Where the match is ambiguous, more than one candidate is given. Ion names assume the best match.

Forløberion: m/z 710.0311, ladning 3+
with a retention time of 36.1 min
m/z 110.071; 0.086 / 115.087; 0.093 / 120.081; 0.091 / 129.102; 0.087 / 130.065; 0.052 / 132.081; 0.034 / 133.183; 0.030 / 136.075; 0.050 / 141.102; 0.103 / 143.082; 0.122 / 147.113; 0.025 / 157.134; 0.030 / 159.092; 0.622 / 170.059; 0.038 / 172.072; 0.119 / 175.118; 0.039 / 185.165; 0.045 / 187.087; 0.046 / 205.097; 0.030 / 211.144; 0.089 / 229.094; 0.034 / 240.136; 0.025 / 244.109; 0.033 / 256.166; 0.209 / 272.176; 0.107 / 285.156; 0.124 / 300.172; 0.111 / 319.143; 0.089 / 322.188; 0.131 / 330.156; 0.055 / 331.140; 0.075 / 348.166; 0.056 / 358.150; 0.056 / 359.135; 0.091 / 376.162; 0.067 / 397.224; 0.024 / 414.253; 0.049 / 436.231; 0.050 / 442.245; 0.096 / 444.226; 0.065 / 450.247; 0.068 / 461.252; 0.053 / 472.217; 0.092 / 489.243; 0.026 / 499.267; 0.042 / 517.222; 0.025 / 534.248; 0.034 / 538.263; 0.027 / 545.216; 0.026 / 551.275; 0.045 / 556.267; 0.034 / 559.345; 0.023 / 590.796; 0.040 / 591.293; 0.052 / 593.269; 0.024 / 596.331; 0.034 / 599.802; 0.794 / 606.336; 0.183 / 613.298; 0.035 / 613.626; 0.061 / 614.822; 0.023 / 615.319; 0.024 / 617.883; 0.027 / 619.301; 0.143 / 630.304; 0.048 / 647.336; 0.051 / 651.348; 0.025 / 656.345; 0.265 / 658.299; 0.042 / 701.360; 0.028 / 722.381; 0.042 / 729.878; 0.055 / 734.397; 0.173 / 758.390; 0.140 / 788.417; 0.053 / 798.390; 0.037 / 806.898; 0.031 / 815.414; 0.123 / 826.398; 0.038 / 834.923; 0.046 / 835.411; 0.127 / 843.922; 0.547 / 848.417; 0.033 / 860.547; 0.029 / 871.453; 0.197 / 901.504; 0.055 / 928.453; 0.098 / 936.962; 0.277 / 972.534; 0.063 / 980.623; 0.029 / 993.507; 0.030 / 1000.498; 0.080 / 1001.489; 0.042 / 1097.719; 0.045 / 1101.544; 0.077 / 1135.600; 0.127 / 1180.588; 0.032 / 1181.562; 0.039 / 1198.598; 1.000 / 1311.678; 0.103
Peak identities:
y1 +R 175.118
y2 +F 322.188
y3 +Q 450.247
y5 +GV 606.336
y6 +Q 734.397
y7 +H 871.453
y7^2+ 436.231
y8 +E 1000.498
y9 +T 1101.544
y9^2+ 551.275
y10 +P 1198.598
y10^2+ 599.802
y11 +L 1311.678
y11^2+ 656.345
y12^2+ +F 729.878
y13^2+ +G 758.390
y14^2+ +N 815.414
y15^2+ +G 843.922
y16^2+ +W 936.962
y17^2+ +L 993.507
b2 +AA 143.082
b3 +L 256.166
b4 +W 442.245
b5 +G 499.267
y10-H2O 1180.588
y10-NH3 1181.562
y10-H2O^2+ 590.796
y10-NH3^2+ 591.293
y11-H2O^2+ 647.336
y14-NH3^2+ 806.898
y15-H2O^2+ 834.923
y15-NH3^2+ 835.411
y16-NH3^2+ 928.453
a2 115.087
a4 414.253
internal-GN 172.072
internal-GF 205.097
internal-LP 211.144
internal-GNG 229.094
internal-WG 244.109
internal-LW-CO 272.176
internal-QGV 285.156
internal-LW 300.172
internal-NGF 319.143
internal-WGN 358.150
internal-GNGF 376.162
internal-PTEHQ 593.269
immonium H 110.071
immonium F 120.081
immonium W 159.092
Top candidate: AALWGNGFLPTEHQGVQFR [0.99]
Elemental formula: C98H142N28O26
Calculated monoisotopic mass: 2127.0650 Da
Error: +3.0 ppm
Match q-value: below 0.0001
Measured neutral mass: 2127.071 Da
Stretches of unproven order: G15-V16

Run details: Species in the dataset: Cellulophaga lytica and Pseudosulfitobacter pseudonitzschiae. Sample conditions: material: cells from agar colonies; medium: RMAR agar (1.2% agar). The digestion used trypsin. Acquisition details: instrument Orbitrap Exploris 480, fragmentation HCD.